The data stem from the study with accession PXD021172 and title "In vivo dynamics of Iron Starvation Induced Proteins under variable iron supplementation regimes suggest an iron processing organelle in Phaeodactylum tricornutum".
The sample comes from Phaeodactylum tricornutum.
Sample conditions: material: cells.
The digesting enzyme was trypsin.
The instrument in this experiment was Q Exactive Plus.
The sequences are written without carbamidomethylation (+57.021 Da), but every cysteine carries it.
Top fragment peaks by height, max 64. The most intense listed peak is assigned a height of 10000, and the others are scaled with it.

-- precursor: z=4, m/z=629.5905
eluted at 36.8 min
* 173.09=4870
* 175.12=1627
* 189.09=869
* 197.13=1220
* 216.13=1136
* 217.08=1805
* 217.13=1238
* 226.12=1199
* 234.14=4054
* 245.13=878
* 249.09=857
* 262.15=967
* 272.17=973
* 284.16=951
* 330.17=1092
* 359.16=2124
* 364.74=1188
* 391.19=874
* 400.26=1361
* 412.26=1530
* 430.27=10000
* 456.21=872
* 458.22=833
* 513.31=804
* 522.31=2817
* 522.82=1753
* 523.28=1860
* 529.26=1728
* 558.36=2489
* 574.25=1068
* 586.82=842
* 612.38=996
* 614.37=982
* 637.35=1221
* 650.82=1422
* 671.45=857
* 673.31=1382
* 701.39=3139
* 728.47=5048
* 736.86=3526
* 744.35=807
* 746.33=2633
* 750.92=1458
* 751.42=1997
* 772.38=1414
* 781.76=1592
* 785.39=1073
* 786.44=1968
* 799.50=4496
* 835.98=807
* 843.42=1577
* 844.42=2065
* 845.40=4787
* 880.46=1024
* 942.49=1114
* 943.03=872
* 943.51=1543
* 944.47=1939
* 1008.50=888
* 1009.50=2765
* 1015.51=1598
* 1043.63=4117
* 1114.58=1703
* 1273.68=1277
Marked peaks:
234.14: y2+
430.27: y4+
558.36: y5+
671.45: y6+
728.47: y7+
364.74: y7++
799.50: y8+
400.26: y8++
1043.63: y10+
1273.68: y12+
637.35: y12++
701.39: y13++
750.92: y14++
786.44: y15++
835.98: y16++
943.03: y18++
781.76: y22+++
173.09: b2+
746.33: b7+
845.40: b8+
944.47: b9+
1015.51: b10+
1114.58: b11+
736.86: b14++
785.39: b15++
216.13: y2-H2O+
412.26: y4-H2O+
513.31: y10-H2O++
189.09: int. SE-CO
197.13: int. PV
217.08: int. SE
217.13: int. PF-CO
245.13: int. PF
284.16: int. PVS
359.16: int. KDD
456.21: int. KDDP
458.22: int. VKDD
614.37: int. PFAGLK
751.42: y14++ isotope
What it could be:
1) TASENKDVVAVKDDPFAGLKPVSK, very high
Mods: none | Formula: C111H183N29O37 | Calculated monoisotopic mass: 2514.3330 Da | Error: -0.0 ppm | Intensity explained: 71% | Bonds covered: 16 of 23 | Source protein: Lipoprotein, type 6 (PHATRDRAFT_54971, B7G935) | Protein positions: 354-377 | Species: Phaeodactylum tricornutum | Precursor neutral mass: 2514.333 Da